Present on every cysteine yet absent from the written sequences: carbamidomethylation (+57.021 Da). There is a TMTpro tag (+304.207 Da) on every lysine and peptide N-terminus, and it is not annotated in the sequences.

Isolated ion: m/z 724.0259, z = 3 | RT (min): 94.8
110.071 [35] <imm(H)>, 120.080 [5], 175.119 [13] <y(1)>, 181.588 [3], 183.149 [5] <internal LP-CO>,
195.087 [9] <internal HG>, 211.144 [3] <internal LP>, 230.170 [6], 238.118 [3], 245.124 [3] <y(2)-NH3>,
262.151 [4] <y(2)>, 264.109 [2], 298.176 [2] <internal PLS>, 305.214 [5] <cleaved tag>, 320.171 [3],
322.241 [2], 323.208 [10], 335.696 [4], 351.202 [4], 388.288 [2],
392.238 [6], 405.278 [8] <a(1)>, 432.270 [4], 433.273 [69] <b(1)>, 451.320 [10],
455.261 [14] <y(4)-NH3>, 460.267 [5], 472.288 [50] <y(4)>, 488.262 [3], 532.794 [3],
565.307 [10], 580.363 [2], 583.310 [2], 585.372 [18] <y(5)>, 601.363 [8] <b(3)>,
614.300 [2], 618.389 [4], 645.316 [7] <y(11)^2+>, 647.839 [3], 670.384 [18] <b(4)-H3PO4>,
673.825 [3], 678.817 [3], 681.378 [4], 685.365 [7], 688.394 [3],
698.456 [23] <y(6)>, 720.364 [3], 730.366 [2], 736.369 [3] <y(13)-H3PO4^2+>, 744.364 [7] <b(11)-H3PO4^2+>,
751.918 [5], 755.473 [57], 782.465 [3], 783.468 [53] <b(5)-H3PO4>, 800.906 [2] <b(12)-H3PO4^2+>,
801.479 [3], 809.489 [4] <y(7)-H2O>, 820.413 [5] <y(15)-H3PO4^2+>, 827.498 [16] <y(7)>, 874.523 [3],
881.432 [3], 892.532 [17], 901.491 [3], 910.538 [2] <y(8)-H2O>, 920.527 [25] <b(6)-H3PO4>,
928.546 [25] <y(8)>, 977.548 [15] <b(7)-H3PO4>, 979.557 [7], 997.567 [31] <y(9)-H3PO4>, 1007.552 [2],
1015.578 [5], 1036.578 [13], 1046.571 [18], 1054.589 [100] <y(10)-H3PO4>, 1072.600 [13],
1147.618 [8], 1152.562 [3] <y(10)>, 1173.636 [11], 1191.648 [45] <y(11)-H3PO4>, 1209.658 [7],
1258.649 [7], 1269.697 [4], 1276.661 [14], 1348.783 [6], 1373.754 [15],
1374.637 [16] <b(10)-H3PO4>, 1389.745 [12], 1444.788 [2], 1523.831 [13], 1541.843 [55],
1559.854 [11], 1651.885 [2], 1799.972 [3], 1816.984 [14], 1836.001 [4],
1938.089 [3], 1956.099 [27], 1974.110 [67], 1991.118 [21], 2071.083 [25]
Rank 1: QPAS(ph)LHGS(ph)TELLPLSR
How sure: probable
Other candidates: QPAS(ph)LHGST(ph)ELLPLSR (unlikely)
Mods: phosphorylation on S4 and phosphorylation on S8 | Chemical formula: C82[13C]7H151N23[15N]2O33P2 | Calculated mass: 2169.0557 Da | Mass error: +0.1 ppm | Cleavages seen: 11 of 15 | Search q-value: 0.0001 | Protein: Rab GTPase-binding effector protein 2 (Rabep2, Q91WG2) | Neutral mass: 2169.056 Da

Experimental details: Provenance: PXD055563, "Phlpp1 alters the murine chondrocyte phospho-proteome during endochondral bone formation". The sample comes from Mus musculus. Sample conditions: material: chondrocytes; extract: phosphopeptide enriched (Fe-NTA); fraction: 05. Proteins were subjected to digestion with trypsin. The mass spectrometer was Orbitrap Fusion Lumos.